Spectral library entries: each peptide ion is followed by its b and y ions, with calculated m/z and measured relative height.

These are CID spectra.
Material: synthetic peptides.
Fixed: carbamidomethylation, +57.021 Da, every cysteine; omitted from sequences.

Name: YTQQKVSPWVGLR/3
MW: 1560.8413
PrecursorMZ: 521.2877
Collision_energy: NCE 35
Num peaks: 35
173.12 2 y3^2
175.12 15 y1
222.65 8 y4^2
265.12 146 b2
288.20 18 y2
315.69 34 y5^2
325.17 13 b5^2
345.22 308 y3
364.22 999 y6^2
374.70 68 b6^2
393.18 23 b3
407.73 186 y7^2
418.22 271 b7^2
444.29 297 y4
457.27 43 y8^2
466.75 137 b8^2
521.24 6 b4
521.31 6 y9^2
559.79 134 b9^2
585.34 187 y10^2
609.32 155 b10^2
630.37 150 y5
637.83 17 b11^2
649.33 715 b5
649.37 715 y11^2
694.37 4 b12^2
699.90 202 y12^2
727.42 430 y6
748.40 135 b6
814.46 129 y7
835.43 338 b7
913.53 18 y8
932.48 2 b8
1041.62 2 y9
1118.56 16 b9

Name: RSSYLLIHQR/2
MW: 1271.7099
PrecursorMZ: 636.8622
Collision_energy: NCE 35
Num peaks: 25
244.14 63 b2
303.18 122 y2
304.16 34 b5^2
331.17 33 b3
333.71 49 y5^2
390.25 56 y6^2
417.25 45 b7^2
440.24 204 y3
471.78 42 y7^2
485.78 123 b8^2
494.24 304 b4
515.30 100 y8^2
549.81 492 b9^2
553.32 185 y4
558.81 139 y9^2
607.32 999 b5
666.40 135 y5
720.40 323 b6
779.49 182 y6
833.49 584 b7
942.55 203 y7
970.55 345 b8
1029.58 251 y8
1098.61 558 b9
1116.62 570 y9

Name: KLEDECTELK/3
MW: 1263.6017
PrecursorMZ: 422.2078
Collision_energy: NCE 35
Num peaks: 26
121.60 1 b2^2
147.11 171 y1
186.12 19 b3^2
195.12 18 y3^2
242.19 371 b2
260.20 162 y2
308.15 520 b5^2
325.66 534 y5^2
371.23 297 b3
388.17 777 b6^2
389.24 291 y3
390.18 162 y6^2
438.69 204 b7^2
447.70 276 y7^2
486.26 236 b4
490.29 999 y4
503.21 250 b8^2
512.22 70 y8^2
559.76 331 b9^2
568.76 224 y9^2
615.30 356 b5
650.32 457 y5
775.33 41 b6
779.36 6 y6
876.38 5 b7
1005.42 33 b8

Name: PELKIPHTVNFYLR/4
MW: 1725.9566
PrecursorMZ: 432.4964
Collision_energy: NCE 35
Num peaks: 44
144.61 12 y2^2
175.12 45 y1
226.14 77 y3^2
227.10 27 b2
272.50 4 b7^3
288.20 999 y2
291.19 17 b5^2
299.67 165 y4^2
306.18 7 b8^3
339.20 105 b9^3
339.71 105 b6^2
340.19 12 b3
356.69 138 y5^2
377.22 361 b10^3
382.87 7 y9^3
406.23 13 y6^2
408.24 19 b7^2
420.57 343 y10^3
426.24 73 b11^3
451.27 586 y3
456.75 9 y7^2
458.77 13 b8^2
463.27 1 y11^3
468.28 18 b4
500.96 36 y12^3
508.30 232 b9^2
518.29 14 b13^3
525.28 36 y8^2
543.98 8 y13^3
565.32 848 b10^2
573.81 75 y9^2
581.37 12 b5
598.33 198 y4
630.35 62 y10^2
638.86 864 b11^2
678.42 3 b6
694.40 1 y11^2
712.38 84 y5
720.39 28 b12^2
811.45 1 y6
815.46 1 y13^2
815.48 1 b7
912.49 1 y7
1049.55 1 y8

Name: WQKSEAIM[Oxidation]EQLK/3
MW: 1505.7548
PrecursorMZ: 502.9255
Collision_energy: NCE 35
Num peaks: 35
147.11 32 y1
194.63 3 y3^2
222.12 2 b3^2
259.15 4 y4^2
260.20 63 y2
265.64 7 b4^2
315.15 104 b2
330.16 25 b5^2
332.67 162 y5^2
365.68 105 b6^2
388.26 47 y3
389.21 282 y6^2
422.22 209 b7^2
424.73 125 y7^2
443.24 23 b3
489.25 16 y8^2
495.74 31 b8^2
517.30 260 y4
530.27 15 b4
532.77 89 y9^2
560.26 32 b9^2
596.82 637 y10^2
624.29 135 b10^2
659.31 69 b5
660.85 392 y11^2
664.33 999 y5
680.83 111 b11^2
730.35 195 b6
777.42 113 y6
843.44 57 b7
848.45 50 y7
977.50 6 y8
1064.53 34 y9
1119.51 6 b9
1247.57 2 b10

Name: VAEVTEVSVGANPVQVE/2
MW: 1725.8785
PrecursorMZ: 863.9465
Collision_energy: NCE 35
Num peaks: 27
247.13 7 y2
300.16 13 b3
375.19 29 y3
399.22 23 b4
474.26 19 y4
500.27 17 b5
571.31 194 y5
629.31 143 b6
685.35 368 y6
728.38 420 b7
756.39 61 y7
813.41 999 y8
815.41 120 b8
912.48 99 y9
914.48 308 b9
971.50 61 b10
999.51 680 y10
1042.54 314 b11
1098.58 154 y11
1156.58 176 b12
1227.62 37 y12
1253.64 31 b13
1328.67 39 y13
1352.71 59 b14
1427.74 7 y14
1480.76 96 b15
1579.83 2 b16

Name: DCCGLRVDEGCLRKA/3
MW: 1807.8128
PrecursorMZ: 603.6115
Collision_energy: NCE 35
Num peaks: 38
187.63 3 y3^2
218.15 20 y2
244.17 24 y4^2
276.06 74 b2
324.19 16 y5^2
352.70 102 y6^2
374.25 44 y3
381.65 50 b6^2
417.22 277 y7^2
431.19 31 b7^2
436.10 51 b3
474.73 51 y8^2
487.34 87 y4
488.70 87 b8^2
493.12 45 b4
524.27 56 y9^2
553.22 60 b9^2
581.73 214 b10^2
606.20 4 b5
647.37 62 y5
658.86 107 y11^2
661.75 38 b11^2
687.37 499 y12^2
704.39 138 y6
718.29 48 b12^2
762.30 72 b6
767.38 999 y13^2
796.34 69 b13^2
833.43 71 y7
847.40 21 y14^2
860.39 124 b14^2
861.37 85 b7
948.46 34 y8
976.40 159 b8
1047.53 18 y9
1105.44 32 b9
1162.46 5 b10
1203.63 1 y10

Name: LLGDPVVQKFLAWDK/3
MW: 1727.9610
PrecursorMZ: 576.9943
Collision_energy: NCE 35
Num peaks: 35
224.61 1 y3^2
227.18 112 b2
262.14 2 y2
284.20 5 b3
390.21 2 y6^2
399.22 37 b4
448.22 4 y3
454.26 3 y7^2
496.28 1 b5
518.28 2 y8^2
519.26 11 y4
549.32 5 b10^2
567.82 7 y9^2
595.34 2 b6
617.35 1 y10^2
632.34 5 y5
641.38 1 b12^2
665.88 320 y11^2
694.41 3 b7
723.39 36 y12^2
734.42 1 b13^2
751.90 999 y13^2
779.41 21 y6
791.94 9 b14^2
808.45 183 y14^2
822.47 3 b8
907.50 2 y7
950.57 1 b9
1035.56 3 y8
1097.64 1 b10
1134.63 1 y9
1210.72 1 b11
1233.70 1 y10
1330.75 1 y11
1445.78 1 y12

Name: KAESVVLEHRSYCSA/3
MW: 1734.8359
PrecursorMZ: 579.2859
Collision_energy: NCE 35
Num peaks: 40
165.09 1 b3^2
177.09 22 y2
200.14 6 b2
258.14 3 b5^2
307.68 4 b6^2
329.18 7 b3
337.12 46 y3
364.22 3 b7^2
372.16 1 y6^2
416.21 5 b4
428.74 4 b8^2
440.69 115 y7^2
497.27 60 b9^2
500.18 21 y4
515.28 197 b5
561.75 101 y9^2
587.21 12 y5
611.29 37 y10^2
614.35 79 b6
618.84 26 b11^2
660.82 14 y11^2
700.37 179 b12^2
704.34 109 y12^2
727.43 56 b7
743.31 93 y6
768.86 320 y13^2
780.39 292 b13^2
804.38 999 y14^2
823.90 25 b14^2
856.48 53 b8
880.37 106 y7
993.54 5 b9
1009.42 55 y8
1122.50 28 y9
1149.64 1 b10
1221.57 6 y10
1236.67 1 b11
1320.64 1 y11
1399.73 1 b12
1407.67 1 y12

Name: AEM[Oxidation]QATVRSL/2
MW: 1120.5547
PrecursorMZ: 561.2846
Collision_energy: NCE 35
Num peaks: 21
201.09 54 b2
219.13 160 y2
288.18 1 y5^2
348.12 162 b3
375.24 859 y3
452.22 599 b8^2
461.24 999 y8^2
474.30 316 y4
476.18 140 b4
495.74 644 b9^2
525.77 56 y9^2
547.22 416 b5
575.35 685 y5
646.39 365 y6
648.27 124 b6
747.33 180 b7
774.45 355 y7
903.44 372 b8
921.48 111 y8
990.47 11 b9
1050.52 1 y9

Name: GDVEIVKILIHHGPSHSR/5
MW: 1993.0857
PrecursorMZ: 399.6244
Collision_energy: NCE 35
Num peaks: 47
162.75 1 y4^3
173.06 489 b2
175.12 73 y1
195.10 16 y5^3
200.11 30 y3^2
214.11 24 y6^3
259.80 149 y7^3
262.15 52 y2
272.12 110 b3
292.15 17 y5^2
305.48 80 y8^3
320.66 67 y6^2
343.18 164 y9^3
371.21 519 b7^2
380.87 499 y10^3
389.19 197 y7^2
401.17 2 b4
418.57 246 y11^3
452.27 244 b12^3
471.27 108 b13^3
484.29 38 b9^2
486.24 103 y4
494.29 270 y13^3
503.62 17 b14^3
531.98 999 y14^3
532.64 999 b15^3
570.80 94 y10^2
575.00 368 y15^3
578.32 12 b16^3
583.29 39 y5
607.33 3 b17^3
609.37 27 b11^2
613.32 52 b6
627.35 138 y11^2
640.32 20 y6
646.36 1 y17^3
691.39 13 y12^2
706.41 1 b13^2
740.93 4 y13^2
741.41 4 b7
777.38 7 y7
797.47 4 y14^2
798.45 1 b15^2
854.50 3 b8
910.49 2 b17^2
967.58 1 b9
1080.67 3 b10

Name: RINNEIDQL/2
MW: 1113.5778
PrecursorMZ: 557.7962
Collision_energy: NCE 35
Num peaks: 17
260.16 84 y2
270.19 23 b2
314.16 16 b5^2
370.71 90 b6^2
375.19 242 y3
384.24 60 b3
428.22 291 b7^2
488.27 87 y4
492.25 603 b8^2
498.28 71 b4
617.31 25 y5
627.32 329 b5
731.36 19 y6
740.40 999 b6
845.40 20 y7
855.43 275 b7
983.49 169 b8

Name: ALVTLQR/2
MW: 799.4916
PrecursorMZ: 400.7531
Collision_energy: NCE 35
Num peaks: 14
175.12 68 y1
185.13 492 b2
259.16 1 y4^2
284.20 202 b3
303.18 109 y2
308.69 207 y5^2
365.23 33 y6^2
385.24 96 b4
416.26 129 y3
498.33 61 b5
517.31 597 y4
616.38 999 y5
626.39 38 b6
729.46 2 y6

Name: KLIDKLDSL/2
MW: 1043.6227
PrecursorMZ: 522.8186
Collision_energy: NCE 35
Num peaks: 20
219.13 126 y2
242.19 107 b2
288.17 1 y5^2
334.16 23 y3
355.27 124 b3
356.24 24 b6^2
402.23 8 y7^2
413.76 220 b7^2
447.24 26 y4
457.27 171 b8^2
458.77 10 y8^2
470.30 235 b4
575.34 219 y5
598.39 82 b5
690.37 368 y6
711.48 102 b6
803.45 999 y7
826.50 223 b7
913.54 30 b8
916.53 803 y8